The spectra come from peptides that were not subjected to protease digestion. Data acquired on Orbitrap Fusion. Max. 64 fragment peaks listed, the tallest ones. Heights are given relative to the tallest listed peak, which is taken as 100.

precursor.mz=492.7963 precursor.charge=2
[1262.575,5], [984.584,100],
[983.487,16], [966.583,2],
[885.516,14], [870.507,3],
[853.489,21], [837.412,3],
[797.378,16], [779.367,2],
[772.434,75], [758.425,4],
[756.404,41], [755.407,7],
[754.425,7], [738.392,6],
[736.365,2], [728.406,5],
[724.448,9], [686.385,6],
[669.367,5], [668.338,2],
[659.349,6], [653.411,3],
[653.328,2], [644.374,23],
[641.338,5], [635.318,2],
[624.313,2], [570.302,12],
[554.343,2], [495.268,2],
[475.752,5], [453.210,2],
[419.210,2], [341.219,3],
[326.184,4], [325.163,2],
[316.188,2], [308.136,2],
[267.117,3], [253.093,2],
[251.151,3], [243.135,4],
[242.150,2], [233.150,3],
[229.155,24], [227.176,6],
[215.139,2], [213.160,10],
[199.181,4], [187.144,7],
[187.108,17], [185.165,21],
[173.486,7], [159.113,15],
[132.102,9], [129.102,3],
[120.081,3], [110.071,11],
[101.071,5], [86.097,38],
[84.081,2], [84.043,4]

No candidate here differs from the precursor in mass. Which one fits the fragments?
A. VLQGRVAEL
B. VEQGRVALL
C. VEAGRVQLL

Answer: A (VLQGRVAEL).

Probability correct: 99%
Assignments: 86.097: imm(L/I), 101.071: imm(Q), 132.102: y_1, 185.165: a_2, 213.160: b_2, 243.135: y_2-H2O, 341.219: b_3, 554.343: b_5, 644.374: y_6, 653.411: b_6, 724.448: b_7, 754.425: y_7-H2O, 755.407: y_7-NH3, 772.434: y_7, 853.489: b_8, 885.516: y_8, 984.584: p